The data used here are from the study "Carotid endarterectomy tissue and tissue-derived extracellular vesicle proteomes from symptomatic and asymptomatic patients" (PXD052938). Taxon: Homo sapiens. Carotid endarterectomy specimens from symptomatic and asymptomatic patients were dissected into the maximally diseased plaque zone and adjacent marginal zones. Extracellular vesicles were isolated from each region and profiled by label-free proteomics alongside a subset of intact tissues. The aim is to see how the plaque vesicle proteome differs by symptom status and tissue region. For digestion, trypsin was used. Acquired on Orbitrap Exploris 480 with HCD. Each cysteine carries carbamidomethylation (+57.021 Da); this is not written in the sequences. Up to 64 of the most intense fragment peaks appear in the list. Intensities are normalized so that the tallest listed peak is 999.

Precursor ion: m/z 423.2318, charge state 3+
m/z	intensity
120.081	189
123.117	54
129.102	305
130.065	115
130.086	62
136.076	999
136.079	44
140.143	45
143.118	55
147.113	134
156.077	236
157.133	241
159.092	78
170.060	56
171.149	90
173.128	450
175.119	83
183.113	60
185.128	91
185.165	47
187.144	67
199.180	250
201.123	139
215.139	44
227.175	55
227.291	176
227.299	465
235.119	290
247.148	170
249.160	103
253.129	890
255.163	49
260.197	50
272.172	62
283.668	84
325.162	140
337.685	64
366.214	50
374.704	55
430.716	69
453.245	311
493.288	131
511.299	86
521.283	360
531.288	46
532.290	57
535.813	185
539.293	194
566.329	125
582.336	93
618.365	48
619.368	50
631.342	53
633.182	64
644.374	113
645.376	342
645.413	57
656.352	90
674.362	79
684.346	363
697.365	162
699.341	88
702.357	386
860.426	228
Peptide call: EGRPVYISLPH
Estimated probability: 0.99
Mods: none | Chemical formula: C58H90N16O16 | Mass error: +1.2 ppm | Explained intensity: 44% | Cleavages seen: 6 of 10 | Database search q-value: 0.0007 | From protein: Platelet glycoprotein 4 (CD36, P16671) | Location: 335-345 | Species: Homo sapiens | Termini: one end was not made by the enzyme | Stretches of unproven order: E1-V5
Ion assignments: imm Y (136.08), y1 (156.08), y2-H2O (235.12), y2 (253.13), y5^2+ (283.67), b3-H2O (325.16), y3 (366.21), y4 (453.25), a5 (511.30), b5-H2O (521.28), b5 (539.29), y5 (566.33), a6 (674.36), b6-H2O (684.35), b6 (702.36)